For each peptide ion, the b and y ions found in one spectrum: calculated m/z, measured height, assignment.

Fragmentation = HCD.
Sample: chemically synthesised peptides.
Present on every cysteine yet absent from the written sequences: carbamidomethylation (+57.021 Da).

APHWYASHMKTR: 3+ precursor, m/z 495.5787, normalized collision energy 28
169.097 15 b(2)
175.119 13 y(1)
268.155 4 y(4)^2
276.167 3 y(2)
306.156 15 b(3)
336.684 14 y(5)^2
380.200 6 y(6)^2
404.262 21 y(3)
415.719 11 y(7)^2
475.717 10 b(8)^2
492.235 6 b(4)
497.250 49 y(8)^2
535.302 35 y(4)
590.290 100 y(9)^2
655.299 4 b(5)
658.819 80 y(10)^2
672.361 6 y(5)
707.346 6 y(11)^2
759.393 6 y(6)
813.368 5 b(7)
830.430 6 y(7)
993.493 8 y(8)

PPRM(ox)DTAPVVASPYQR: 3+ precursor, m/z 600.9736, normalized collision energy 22
175.119 3 y(1)
282.150 10 y(4)^2
307.142 9 b(5)^2
325.666 7 y(5)^2
357.666 2 b(6)^2
361.185 2 y(6)^2
393.184 32 b(7)^2
410.719 10 y(7)^2
441.711 22 b(8)^2
466.241 2 y(3)
491.245 85 b(9)^2
508.780 98 y(9)^2
540.779 100 b(10)^2
544.298 5 y(10)^2
563.294 54 y(4)
576.298 93 b(11)^2
619.814 47 b(12)^2
650.326 72 y(5)
714.324 2 b(6)
721.363 79 y(6)
749.872 1 b(14)^2
785.361 58 b(7)
820.431 51 y(7)
852.430 5 y(15)^2
919.500 9 y(8)
981.482 15 b(9)
1016.552 14 y(9)
1080.551 4 b(10)
1151.588 2 b(11)
1188.637 2 y(11)

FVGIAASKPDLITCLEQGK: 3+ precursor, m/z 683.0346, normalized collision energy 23
147.113 4 y(1)
247.144 43 b(2)
304.166 24 b(3)
332.193 3 y(3)
367.679 2 y(6)^2
417.250 12 b(4)
418.203 7 y(7)^2
461.235 3 y(4)
474.745 2 y(8)^2
488.287 5 b(5)
550.311 2 b(11)^2
559.324 2 b(6)
574.320 4 y(5)
637.326 5 y(11)^2
646.356 2 b(7)
701.374 11 y(12)^2
734.350 7 y(6)
744.890 7 y(13)^2
780.409 21 y(14)^2
815.927 66 y(15)^2
835.398 16 y(7)
872.469 9 y(16)^2
900.980 100 y(17)^2
948.482 4 y(8)
950.514 6 y(18)^2
950.995 3 b(18)^2
1099.615 3 b(11)
1273.646 7 y(11)

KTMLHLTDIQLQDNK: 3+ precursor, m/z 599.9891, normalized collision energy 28
147.113 20 y(1)
261.156 30 y(2)
306.170 19 b(5)^2
362.712 14 b(6)^2
376.183 11 y(3)
413.236 12 b(7)^2
429.738 3 y(7)^2
470.750 45 b(8)^2
474.274 3 b(4)
504.241 24 y(4)
527.292 30 b(9)^2
591.321 49 b(10)^2
594.317 100 y(10)^2
611.333 34 b(5)
617.325 49 y(5)
647.863 12 b(11)^2
662.846 6 y(11)^2
724.417 5 b(6)
745.384 34 y(6)
769.406 11 b(13)^2
784.909 20 y(13)^2
826.427 11 b(14)^2
835.433 56 y(14)^2
858.468 22 y(7)
940.492 16 b(8)
973.495 33 y(8)
1074.543 34 y(9)
1187.627 6 y(10)

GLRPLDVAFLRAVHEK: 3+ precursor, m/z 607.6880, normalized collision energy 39
147.113 56 y(1)
171.113 16 b(2)
207.111 4 y(3)^2
276.155 19 y(2)
327.214 44 b(3)
376.227 4 b(7)^2
411.745 4 b(8)^2
413.214 16 y(3)
500.290 2 y(8)^2
512.283 4 y(4)
537.351 4 b(5)
583.320 6 y(5)
585.343 7 y(10)^2
619.872 51 b(11)^2
652.378 100 b(6)
655.391 48 b(12)^2
704.925 73 b(13)^2
739.421 6 y(6)
747.925 5 y(13)^2
751.446 28 b(7)
773.454 44 b(14)^2
822.483 24 b(8)
837.976 17 b(15)^2
852.505 6 y(7)
969.552 16 b(9)
999.573 10 y(8)
1070.611 7 y(9)
1082.636 9 b(10)
1408.842 3 b(13)

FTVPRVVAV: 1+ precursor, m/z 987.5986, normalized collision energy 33
189.123 5 y(2)
249.123 11 b(2)
348.192 7 b(3)
601.346 68 b(5)
640.414 100 y(6)
700.414 20 b(6)
739.482 16 y(7)
799.482 16 b(7)
870.520 52 b(8)

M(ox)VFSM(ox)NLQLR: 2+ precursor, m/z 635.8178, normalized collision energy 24
175.119 14 y(1)
247.111 49 b(2)
288.203 16 y(2)
394.180 40 b(3)
395.716 1 y(6)^2
416.262 20 y(3)
439.232 3 y(7)^2
481.212 4 b(4)
512.766 24 y(8)^2
529.346 8 y(4)
562.300 3 y(9)^2
628.247 2 b(5)
643.389 13 y(5)
742.290 2 b(6)
790.424 13 y(6)
855.374 6 b(7)
877.456 62 y(7)
983.432 4 b(8)
1024.524 100 y(8)
1096.517 3 b(9)
1123.593 4 y(9)

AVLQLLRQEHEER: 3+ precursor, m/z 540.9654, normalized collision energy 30
171.113 20 b(2)
175.119 5 y(1)
284.197 3 b(3)
285.635 2 y(4)^2
304.162 6 y(2)
412.255 1 b(4)
433.204 2 y(3)
492.236 5 y(7)^2
525.340 1 b(5)
548.778 12 y(8)^2
570.263 4 y(4)
594.846 1 b(10)^2
605.320 29 y(9)^2
659.367 1 b(11)^2
669.350 47 y(10)^2
699.306 1 y(5)
725.892 100 y(11)^2
775.426 4 y(12)^2
827.364 1 y(6)
1051.626 1 b(9)

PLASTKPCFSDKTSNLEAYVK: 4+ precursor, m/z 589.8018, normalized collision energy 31
147.113 23 y(1)
211.144 41 b(2)
246.181 10 y(2)
282.181 11 b(3)
369.213 3 b(4)
409.245 5 y(3)
470.261 2 b(5)
478.575 2 b(13)^3
480.282 9 y(4)
507.585 2 b(14)^3
512.769 1 y(9)^2
576.817 6 y(10)^2
583.294 2 b(16)^3
586.950 12 y(15)^3
598.356 3 b(6)
602.787 2 b(11)^2
609.324 15 y(5)
626.308 2 b(17)^3
629.649 4 y(16)^3
634.330 2 y(11)^2
649.988 5 b(18)^3
663.331 5 y(17)^3
666.834 3 b(12)^2
677.846 3 y(12)^2
692.342 20 y(18)^3
704.342 7 b(19)^3
716.021 100 y(19)^3
717.358 8 b(13)^2
722.408 11 y(6)
751.380 3 y(13)^2
753.716 41 y(20)^3
760.874 3 b(14)^2
831.396 5 y(14)^2
836.451 6 y(7)
855.439 2 b(8)
879.922 34 y(15)^2
923.483 9 y(8)
943.969 4 y(16)^2
974.478 6 b(18)^2
1024.531 9 y(9)
1038.009 4 y(18)^2
1152.626 1 y(10)

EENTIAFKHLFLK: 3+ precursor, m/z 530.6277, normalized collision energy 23
147.113 10 y(1)
259.092 10 b(2)
260.197 3 y(2)
329.208 3 y(5)^2
407.265 3 y(3)
466.789 11 y(7)^2
502.308 68 y(8)^2
520.349 3 y(4)
558.850 48 y(9)^2
609.374 41 y(10)^2
657.408 15 y(5)
666.395 100 y(11)^2
722.385 5 b(12)^2
730.917 10 y(12)^2

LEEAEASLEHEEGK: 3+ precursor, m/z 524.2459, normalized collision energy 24
147.113 2 y(1)
204.134 4 y(2)
243.134 42 b(2)
300.143 1 y(5)^2
333.177 2 y(3)
364.664 1 y(6)^2
372.177 5 b(3)
443.214 2 b(4)
462.219 1 y(4)
464.722 2 y(8)^2
500.241 10 y(9)^2
564.762 10 y(10)^2
599.278 4 y(5)
600.281 26 y(11)^2
664.802 100 y(12)^2
728.321 3 y(6)
729.323 37 y(13)^2
730.325 8 b(7)
841.405 3 y(7)
928.437 4 y(8)
999.474 3 y(9)

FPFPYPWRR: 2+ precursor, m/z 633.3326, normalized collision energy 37
175.119 84 y(1)
245.128 100 b(2)
307.680 16 y(4)^2
389.211 8 y(5)^2
392.197 13 b(3)
437.738 77 y(6)^2
489.250 8 b(4)
511.272 27 y(7)^2
517.299 3 y(3)
559.798 67 y(8)^2
614.352 31 y(4)
777.415 9 y(5)
874.468 69 y(6)
1021.537 22 y(7)
1091.546 7 b(8)
1118.589 5 y(8)

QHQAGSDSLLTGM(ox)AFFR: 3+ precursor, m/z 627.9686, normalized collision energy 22
175.119 9 y(1)
266.125 4 b(2)
322.187 19 y(2)
344.168 4 y(5)^2
372.679 2 y(6)^2
406.170 11 b(8)^2
423.202 35 y(7)^2
462.712 39 b(9)^2
465.220 2 b(4)
469.256 19 y(3)
479.744 31 y(8)^2
519.254 40 b(10)^2
536.286 5 y(9)^2
540.293 18 y(4)
569.778 28 b(11)^2
598.289 4 b(12)^2
671.806 4 b(13)^2
687.328 18 y(5)
707.325 13 b(14)^2
724.301 5 b(7)
744.350 83 y(6)
780.859 5 b(15)^2
845.397 100 y(7)
854.393 3 b(16)^2
924.417 47 b(9)
958.482 32 y(8)
1037.501 18 b(10)